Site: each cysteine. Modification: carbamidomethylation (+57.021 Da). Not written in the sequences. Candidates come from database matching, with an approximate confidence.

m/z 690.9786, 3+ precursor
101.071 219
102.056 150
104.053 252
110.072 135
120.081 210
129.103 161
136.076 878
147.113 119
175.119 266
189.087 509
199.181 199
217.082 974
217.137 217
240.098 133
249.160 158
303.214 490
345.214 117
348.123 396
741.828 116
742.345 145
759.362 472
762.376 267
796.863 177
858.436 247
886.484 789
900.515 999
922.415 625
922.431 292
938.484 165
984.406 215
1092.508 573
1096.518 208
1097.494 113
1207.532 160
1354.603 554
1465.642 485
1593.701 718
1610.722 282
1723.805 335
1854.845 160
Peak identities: 101.071 -> Imm-Q, 102.056 -> Imm-E, 104.053 -> Imm-M, 120.081 -> Imm-F, 175.119 -> y1, 189.087 -> a2, 217.082 -> b2, 303.214 -> y2, 348.123 -> b3, 741.828 -> y12^2, 762.376 -> y6, 796.863 -> y13-H2O^2, 1092.508 -> y9, 1207.532 -> y10, 1354.603 -> y11, 1465.642 -> y12-NH3, 1593.701 -> y13-NH3, 1610.722 -> y13, 1723.805 -> y14, 1854.845 -> y15
Likeliest peptide: SEMLQQFDGLCTENDKR
Probability: 99%
Modified residues: only the fixed ones | Chemical formula: C84H135N25O32S2 | Mass error: -0.3 ppm | Explained intensity: 53% | Protein: Katanin p60 ATPase-containing subunit A1 (KATNA1, Q38CB9) | Protein's organism: Trypanosoma brucei | Neutral mass: 2069.914 Da | Order not shown by the fragments: S1-E2, G9-C11, T12-D15

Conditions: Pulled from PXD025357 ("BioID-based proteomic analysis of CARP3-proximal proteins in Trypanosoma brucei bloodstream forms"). The sample is from Trypanosoma brucei. Proteins were digested with trypsin. Instrument for these spectra: Q Exactive. Processing: isotope clusters collapsed and converted to charge 1; other peaks left as measured.